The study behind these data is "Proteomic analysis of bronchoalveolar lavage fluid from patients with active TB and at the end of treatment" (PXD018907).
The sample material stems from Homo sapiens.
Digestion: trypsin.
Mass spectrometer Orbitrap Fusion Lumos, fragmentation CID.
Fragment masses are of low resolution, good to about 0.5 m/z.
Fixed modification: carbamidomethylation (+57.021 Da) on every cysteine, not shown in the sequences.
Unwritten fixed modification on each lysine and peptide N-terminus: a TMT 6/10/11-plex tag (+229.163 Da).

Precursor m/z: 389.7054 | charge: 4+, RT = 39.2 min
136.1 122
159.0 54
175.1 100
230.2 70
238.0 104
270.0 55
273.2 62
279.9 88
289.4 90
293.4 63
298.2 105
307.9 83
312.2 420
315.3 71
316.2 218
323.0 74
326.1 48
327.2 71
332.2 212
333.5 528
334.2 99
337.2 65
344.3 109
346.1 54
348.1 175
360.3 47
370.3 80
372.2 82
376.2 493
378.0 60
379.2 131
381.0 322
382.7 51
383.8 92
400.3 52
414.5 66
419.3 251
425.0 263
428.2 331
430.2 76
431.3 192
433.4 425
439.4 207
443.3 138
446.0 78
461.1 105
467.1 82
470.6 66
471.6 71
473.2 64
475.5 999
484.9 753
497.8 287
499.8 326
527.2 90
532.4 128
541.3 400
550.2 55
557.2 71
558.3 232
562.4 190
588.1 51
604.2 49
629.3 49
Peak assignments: y1 +R (175.1), y2 +H (312.2), y3 +Y (475.5), y6^2+ +CLL (431.3), y7^2+ +H (499.8), y7^3+ (333.5), y8^3+ +D (372.2), b1 +N (344.3), b2 +V (443.3), b3 +D (558.3), b5^2+ +HC (428.2), b6^2+ +L (484.9), b7^2+ +L (541.3), b7-H2O^2+ (532.4), a1 (316.2), Imm-Y (136.1)
Top hit: NVDHCLLYHR
Assignment confidence: firm
Other contenders: n/a
Elemental formula: C65[13C]4H107N20[15N]O18S | Theoretical neutral mass: 1554.7928 Da | Explained intensity: 48% | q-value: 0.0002 | From protein: Ectonucleotide pyrophosphatase/phosphodiesterase family member 3 (ENPP3, O14638) | Position in protein: 619-628